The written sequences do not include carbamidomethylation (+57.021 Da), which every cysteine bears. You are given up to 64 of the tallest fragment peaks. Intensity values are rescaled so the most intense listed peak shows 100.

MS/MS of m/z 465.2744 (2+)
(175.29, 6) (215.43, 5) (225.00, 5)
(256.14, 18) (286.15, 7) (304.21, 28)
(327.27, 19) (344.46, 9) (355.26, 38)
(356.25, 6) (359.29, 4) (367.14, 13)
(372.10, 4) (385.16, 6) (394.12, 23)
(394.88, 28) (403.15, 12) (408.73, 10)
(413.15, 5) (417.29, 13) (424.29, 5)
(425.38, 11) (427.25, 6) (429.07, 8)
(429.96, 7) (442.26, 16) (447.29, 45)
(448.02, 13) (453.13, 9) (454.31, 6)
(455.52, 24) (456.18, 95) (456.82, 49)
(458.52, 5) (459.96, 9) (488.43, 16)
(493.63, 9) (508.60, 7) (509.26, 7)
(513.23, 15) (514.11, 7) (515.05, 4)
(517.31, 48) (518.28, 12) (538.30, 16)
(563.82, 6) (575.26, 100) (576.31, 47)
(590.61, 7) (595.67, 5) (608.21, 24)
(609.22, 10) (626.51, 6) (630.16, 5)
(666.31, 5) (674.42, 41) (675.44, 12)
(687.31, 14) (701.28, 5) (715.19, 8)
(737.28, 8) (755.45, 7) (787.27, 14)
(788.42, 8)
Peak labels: 304.21: y2 | 417.29: y3 | 488.43: y4 | 575.26: y5 | 674.42: y6 | 256.14: b3 | 355.26: b4 | 442.26: b5 | 513.23: b6 | 626.51: b7 | 755.45: b8 | 286.15: y2-H2O | 424.29: b5-H2O | 327.27: a4 | 456.18: precursor-H2O^2+ | 356.25: b4 M+1 | 514.11: b6 M+1 | 576.31: y5 M+1 | 675.44: y6 M+1
Top candidate: AALVSAIER (confidence 99%)
Modifications: none
Chemical formula: C40H72N12O13
Theoretical neutral mass: 928.5342 Da
Precursor mass error: +0.1 ppm
Matched intensity: 48%
Protein match: Thioredoxin domain-containing protein (KP509_09G062900, A0A8T2U4V0)
Position in protein: 177-185
Species: Ceratopteris richardii
Neutral mass: 928.534 Da

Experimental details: Sample organism: Ceratopteris richardii. Sample details: run type: fraction series; material: frond extract; extract: native extract, size exclusion chromatography. enzyme=trypsin. The instrument was Orbitrap Fusion. Low-resolution MS/MS; allow 0.5 m/z on fragment masses.